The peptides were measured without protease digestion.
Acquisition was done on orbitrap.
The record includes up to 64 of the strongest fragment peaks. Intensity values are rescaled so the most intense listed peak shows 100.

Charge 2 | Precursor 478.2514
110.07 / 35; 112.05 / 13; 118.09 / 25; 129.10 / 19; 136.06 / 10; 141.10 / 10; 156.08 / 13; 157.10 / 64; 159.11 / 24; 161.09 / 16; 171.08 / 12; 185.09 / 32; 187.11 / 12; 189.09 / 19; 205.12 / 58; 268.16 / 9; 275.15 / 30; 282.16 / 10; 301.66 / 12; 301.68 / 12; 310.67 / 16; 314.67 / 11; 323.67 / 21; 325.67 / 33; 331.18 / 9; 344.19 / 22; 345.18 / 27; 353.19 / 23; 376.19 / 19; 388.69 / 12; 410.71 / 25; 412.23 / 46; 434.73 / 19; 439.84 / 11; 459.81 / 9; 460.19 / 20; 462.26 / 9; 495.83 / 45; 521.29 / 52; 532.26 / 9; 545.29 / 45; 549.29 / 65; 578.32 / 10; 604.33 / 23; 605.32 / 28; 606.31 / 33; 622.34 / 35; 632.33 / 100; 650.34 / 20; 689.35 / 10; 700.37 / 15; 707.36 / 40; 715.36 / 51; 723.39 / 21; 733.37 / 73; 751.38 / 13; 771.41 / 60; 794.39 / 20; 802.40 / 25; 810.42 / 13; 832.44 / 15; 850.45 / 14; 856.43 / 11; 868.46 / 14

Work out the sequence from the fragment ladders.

The uncharged mass of the precursor at m/z 478.2514 (2+) is 954.488 Da.

y series | from C-terminus | start H2O + H+ (19.018):
y1 118.09: +99.07 = V
y2 205.12: +87.03 = S
y 700.37: +495.25 = a gap (residues unknown)
y 771.41: +71.04 = A
y 868.46: +97.05 = P
From the last y ion up to MH+: 87.04 = S

b series, reading in from the N-terminus, initial value a proton (1.007):
b2 185.09: +184.08 = a gap that fits P + S (order open)
b4 412.23: +227.14 = a gap that fits A + R, or L/I + N, or Q + V (order open)
b5 549.29: +137.06 = H
b6 650.34: +101.05 = T
b7 751.38: +101.04 = T
Difference between MH+ less water and the last b ion: 186.10 = a gap that fits S + V (order open)

The complement of y 700.37 lies 156.10 from b 412.23: R

The peptide SPARHTTSV is the match, with a theoretical mass of 954.488 Da.

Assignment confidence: 99%
Fragment assignments:
632.33 b6-H2O
733.37 b7-H2O
549.29 b5
157.10 a2
771.41 y7
205.12 y2
521.29 a5
412.23 b4
622.34 a6
110.07 imm. H
325.67 b6^2+
185.09 b2
275.15 b5^2+
118.09 y1
410.71 b8-H2O^2+
723.39 a7
650.34 b6
189.09 int TS
376.19 b7^2+
434.73 y8^2+
161.09 int TS-CO
700.37 y6
868.46 y8
850.45 y8-H2O
751.38 b7
171.08 int TS-H2O
187.11 y2-H2O
532.26 b5-NH3
462.26 int PARH